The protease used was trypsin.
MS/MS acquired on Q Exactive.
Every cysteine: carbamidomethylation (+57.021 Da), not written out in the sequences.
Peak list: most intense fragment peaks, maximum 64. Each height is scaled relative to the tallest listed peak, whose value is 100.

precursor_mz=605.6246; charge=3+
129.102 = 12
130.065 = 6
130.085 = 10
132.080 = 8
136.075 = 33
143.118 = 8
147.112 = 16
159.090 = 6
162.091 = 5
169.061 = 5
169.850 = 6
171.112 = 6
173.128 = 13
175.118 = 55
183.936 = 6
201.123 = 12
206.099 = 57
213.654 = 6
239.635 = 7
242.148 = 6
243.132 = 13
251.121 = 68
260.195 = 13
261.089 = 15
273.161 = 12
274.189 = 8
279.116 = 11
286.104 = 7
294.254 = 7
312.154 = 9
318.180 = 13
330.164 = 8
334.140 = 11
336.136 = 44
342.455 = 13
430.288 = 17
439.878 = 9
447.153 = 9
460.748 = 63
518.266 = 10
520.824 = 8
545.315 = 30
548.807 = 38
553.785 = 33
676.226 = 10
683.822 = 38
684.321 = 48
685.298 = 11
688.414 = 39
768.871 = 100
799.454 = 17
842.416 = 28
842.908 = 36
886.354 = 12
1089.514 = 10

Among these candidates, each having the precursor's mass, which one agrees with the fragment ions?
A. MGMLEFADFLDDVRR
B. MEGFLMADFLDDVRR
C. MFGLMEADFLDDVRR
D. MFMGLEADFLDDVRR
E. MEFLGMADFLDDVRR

C. b and y ions with a match: 8 for A, 9 for B, 12 for C, 10 for D and 9 for E.

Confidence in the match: 99%
Annotation: y13++ (768.871) | a2+ (251.121) | y7++ (460.748) | y1+ (175.118) | y11++ isotope (684.321) | b3+ (336.136) | y11++ (683.822) | y9++ (553.785) | y4+ (545.315) | y14++ (842.416) | y3+ (430.288) | internal ME (261.089) | internal FGL (318.180) | y4++ (273.161) | b2+ (279.116) | internal ADF (334.140) | y8++ (518.266) | y9-NH3+ (1089.514) | internal MEAD (447.153) | internal GL-CO (143.118) | internal GL (171.112)